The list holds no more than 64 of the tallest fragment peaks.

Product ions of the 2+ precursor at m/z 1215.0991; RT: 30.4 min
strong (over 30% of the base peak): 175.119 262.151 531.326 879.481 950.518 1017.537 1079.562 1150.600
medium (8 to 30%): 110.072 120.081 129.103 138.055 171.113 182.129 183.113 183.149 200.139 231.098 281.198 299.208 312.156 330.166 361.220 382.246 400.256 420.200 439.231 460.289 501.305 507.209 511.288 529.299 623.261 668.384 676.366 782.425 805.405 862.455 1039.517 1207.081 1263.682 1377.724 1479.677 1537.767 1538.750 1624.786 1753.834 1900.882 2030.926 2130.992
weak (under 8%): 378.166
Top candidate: KAVTEFESC(cam)NLAEAPNHAVVSR, high, 99%
PTMs: carbamidomethylation on C9; Chemical formula: C103H165N31O35S; Calculated mass: 2428.1805 Da; Precursor mass error: +1.3 ppm; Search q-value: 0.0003; Order taken from the database: K1-A2
Ion assignments:
H immonium	110.072
F immonium	120.081
int AV	171.113
y1	175.119
b2-H2O	182.129
b2-NH3	183.113
b2	200.139
int TE	231.098
y2	262.151
b3-H2O	281.198
b3	299.208
int VTE-H2O	312.156
int VTE	330.166
y3	361.220
int TEF	378.166
b4-H2O	382.246
b4	400.256
int APNH	420.200
y4	460.289
a5	501.305
int TEFE	507.209
b5-H2O	511.288
b5	529.299
y5	531.326
y6	668.384
b6	676.366
y7	782.425
b7	805.405
y8-NH3	862.455
y8	879.481
y9	950.518
y10	1079.562
y11	1150.600
y12	1263.682
y13	1377.724
b13	1479.677
y14	1537.767
y15	1624.786
y16	1753.834
y19	2130.992

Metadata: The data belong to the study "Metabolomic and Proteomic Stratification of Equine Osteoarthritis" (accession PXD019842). The sample was sourced from Equus caballus. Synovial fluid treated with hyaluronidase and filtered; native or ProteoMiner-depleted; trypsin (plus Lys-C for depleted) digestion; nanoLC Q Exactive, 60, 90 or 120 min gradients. Sample details: material: synovial fluid; extract: native (no depletion). Cleavage enzyme: trypsin. Analysis was carried out on Q Exactive.